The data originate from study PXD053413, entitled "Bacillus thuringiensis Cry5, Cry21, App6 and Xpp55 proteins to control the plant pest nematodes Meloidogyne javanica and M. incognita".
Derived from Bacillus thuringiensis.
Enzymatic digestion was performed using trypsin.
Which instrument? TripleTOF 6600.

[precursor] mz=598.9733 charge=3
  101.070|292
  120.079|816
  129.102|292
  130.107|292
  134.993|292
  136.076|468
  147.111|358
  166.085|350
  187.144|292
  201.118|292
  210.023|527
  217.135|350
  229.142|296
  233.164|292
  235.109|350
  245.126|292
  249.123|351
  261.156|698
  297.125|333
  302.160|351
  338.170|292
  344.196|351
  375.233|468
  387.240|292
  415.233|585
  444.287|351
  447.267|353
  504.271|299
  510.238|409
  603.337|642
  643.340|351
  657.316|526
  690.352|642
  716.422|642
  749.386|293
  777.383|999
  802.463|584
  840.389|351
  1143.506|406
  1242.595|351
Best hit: NTFFPTQNELVEISR
Chance of being right: 90%
Molecular formula: C80H123N21O26 | Mass error: +1.8 ppm | Share of listed intensity explained: 25% | Cleavages seen: 5 of 14 | Residues whose order the peaks leave open: N1-F4, P5-E9, I13-R15
Peak assignments: 120.079: F immonium, 603.337: y5, 716.422: y6, 375.233: y3, 510.238: b4, 643.340: y11²⁺, 504.271: y4, 101.070: Q immonium, 245.126: y2-NH3